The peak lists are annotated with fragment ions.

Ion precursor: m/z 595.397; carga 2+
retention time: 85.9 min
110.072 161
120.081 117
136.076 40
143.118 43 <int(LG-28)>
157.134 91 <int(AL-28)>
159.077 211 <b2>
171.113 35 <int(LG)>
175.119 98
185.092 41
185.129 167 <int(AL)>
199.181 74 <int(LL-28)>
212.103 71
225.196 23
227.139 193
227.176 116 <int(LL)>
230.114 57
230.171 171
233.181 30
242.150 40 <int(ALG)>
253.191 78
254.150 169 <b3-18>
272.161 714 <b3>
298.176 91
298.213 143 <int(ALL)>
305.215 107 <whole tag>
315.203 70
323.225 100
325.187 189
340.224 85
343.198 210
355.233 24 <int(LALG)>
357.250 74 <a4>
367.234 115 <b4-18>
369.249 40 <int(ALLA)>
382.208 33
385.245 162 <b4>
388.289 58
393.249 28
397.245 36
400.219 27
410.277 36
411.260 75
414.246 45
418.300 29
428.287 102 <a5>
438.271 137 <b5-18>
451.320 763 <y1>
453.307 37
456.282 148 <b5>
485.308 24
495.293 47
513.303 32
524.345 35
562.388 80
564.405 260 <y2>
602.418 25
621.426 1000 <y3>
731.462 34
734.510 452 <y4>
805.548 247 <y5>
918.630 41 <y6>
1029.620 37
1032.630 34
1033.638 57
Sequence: SALLALGLK(tmtpro)
Confidence in the match: 99%
Modified residues: a TMTpro tag on K9; Explained intensity: 68%; Bond coverage: 7 of 8; From protein: Splicing factor 3A subunit 3 (SF3A3, Q12874); Residues: 265-273; Species: Homo sapiens; Stretches of unproven order: S1-A2

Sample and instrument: The digestion used trypsin. Note that fragmentation was by HCD.